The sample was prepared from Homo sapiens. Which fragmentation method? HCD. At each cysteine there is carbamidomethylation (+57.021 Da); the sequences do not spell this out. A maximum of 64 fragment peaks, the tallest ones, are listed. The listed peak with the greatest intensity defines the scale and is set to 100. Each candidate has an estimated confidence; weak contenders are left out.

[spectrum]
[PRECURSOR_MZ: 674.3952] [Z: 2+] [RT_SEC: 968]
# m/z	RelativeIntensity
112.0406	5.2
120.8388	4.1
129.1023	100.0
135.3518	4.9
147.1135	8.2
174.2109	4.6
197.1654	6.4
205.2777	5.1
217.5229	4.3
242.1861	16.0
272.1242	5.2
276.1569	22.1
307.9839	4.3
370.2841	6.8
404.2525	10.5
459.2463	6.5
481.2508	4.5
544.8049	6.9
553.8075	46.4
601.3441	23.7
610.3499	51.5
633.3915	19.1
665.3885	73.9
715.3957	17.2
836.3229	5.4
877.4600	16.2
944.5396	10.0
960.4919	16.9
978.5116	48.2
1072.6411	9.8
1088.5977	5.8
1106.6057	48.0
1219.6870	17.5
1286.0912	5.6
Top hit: KIKTEDTKKEK
Match probability: 99%
Modifications: none
Precursor error: -0.8 ppm
Intensity explained: 90%
Backbone bonds with an ion: 8 of 10
Protein's organism: Homo sapiens
Precursor neutral mass: 1346.776 Da
Order not fixed by the main ion series: E5-D6, T7-K8
Explained peaks:
- 129.10: y1-H2O
- 147.11: y1
- 242.19: b2
- 276.16: y2
- 370.28: b3
- 404.25: y3
- 481.25: y8-NH3(2+)
- 544.80: y9-H2O(2+)
- 553.81: y9(2+)
- 601.34: b10(2+)
- 610.35: y10(2+)
- 633.39: y5
- 665.39: precursor-H2O(2+)
- 715.40: b6
- 877.46: y7
- 944.54: b8
- 960.49: y8-H2O
- 978.51: y8
- 1072.64: b9
- 1088.60: y9-H2O
- 1106.61: y9
- 1219.69: y10